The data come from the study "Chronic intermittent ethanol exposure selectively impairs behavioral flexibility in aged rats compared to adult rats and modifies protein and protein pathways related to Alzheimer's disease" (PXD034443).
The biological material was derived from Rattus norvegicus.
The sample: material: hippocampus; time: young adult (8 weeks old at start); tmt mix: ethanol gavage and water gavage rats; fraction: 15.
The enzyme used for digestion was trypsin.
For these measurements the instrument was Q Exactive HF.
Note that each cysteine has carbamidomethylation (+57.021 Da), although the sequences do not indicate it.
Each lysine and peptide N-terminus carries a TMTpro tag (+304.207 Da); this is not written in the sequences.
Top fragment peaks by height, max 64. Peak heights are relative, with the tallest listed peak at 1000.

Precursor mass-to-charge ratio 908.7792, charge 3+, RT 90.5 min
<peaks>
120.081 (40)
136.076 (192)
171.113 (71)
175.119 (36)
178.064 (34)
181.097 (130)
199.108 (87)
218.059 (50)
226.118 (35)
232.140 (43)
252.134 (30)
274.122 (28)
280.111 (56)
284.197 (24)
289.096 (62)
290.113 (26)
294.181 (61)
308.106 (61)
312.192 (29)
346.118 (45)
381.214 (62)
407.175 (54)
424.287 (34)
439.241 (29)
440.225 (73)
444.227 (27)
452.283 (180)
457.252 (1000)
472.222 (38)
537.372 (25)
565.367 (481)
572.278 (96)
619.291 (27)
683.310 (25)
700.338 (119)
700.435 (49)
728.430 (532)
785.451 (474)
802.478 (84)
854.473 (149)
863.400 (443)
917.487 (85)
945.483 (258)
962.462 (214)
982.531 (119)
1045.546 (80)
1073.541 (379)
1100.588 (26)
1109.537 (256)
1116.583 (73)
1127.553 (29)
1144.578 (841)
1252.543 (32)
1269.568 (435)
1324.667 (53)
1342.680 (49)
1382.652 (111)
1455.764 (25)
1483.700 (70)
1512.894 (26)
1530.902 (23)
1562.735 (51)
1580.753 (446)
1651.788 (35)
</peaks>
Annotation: immonium F (120.081), immonium Y (136.076), int(PT-CO) (171.113), y1 (175.119), int(PT-H2O) (181.097), int(PT) (199.108), int(GC) (218.059), int(PQ) (226.118), y2 (232.140), int(IC) (274.122), int(CF-CO) (280.111), int(CQ) (289.096), int(PTI-H2O) (294.181), int(CF) (308.106), int(PTI) (312.192), int(GCQ) (346.118), int(CFV) (407.175), a1 (424.287), y4-H2O (439.241), y4-NH3 (440.225), b1 (452.283), y4 (457.252), int(PTIC) (472.222), a2 (537.372), b2 (565.367), y5 (572.278), int(PTICF) (619.291), y6-NH3 (683.310), y6 (700.338), a3 (700.435), b3 (728.430), b4 (785.451), y7 (863.400), a5 (917.487), b5 (945.483), y8 (962.462), a6 (1045.546), b6 (1073.541), y9 (1109.537), a7 (1116.583), b7-NH3 (1127.553), b7 (1144.578), y10-NH3 (1252.543), y10 (1269.568), b9-H2O (1324.667), b9 (1342.680), y11 (1382.652), b10 (1455.764), y12 (1483.700), y13-H2O (1562.735), y13 (1580.753), y14 (1651.788)
Best candidate: FLYGCQAPTICFVYQDPQGR
Chance of being right: 99%
Mods: only the fixed ones
Calculated mass: 2723.3161 Da
Mass error: -0.1 ppm
Matched intensity: 93%
Cleavages seen: 18 of 19
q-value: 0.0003
From protein: DNA damage-binding protein 1 (Ddb1, Q9ESW0)
Residues: 169-188
Species: Rattus norvegicus
Observed mass: 2723.316 Da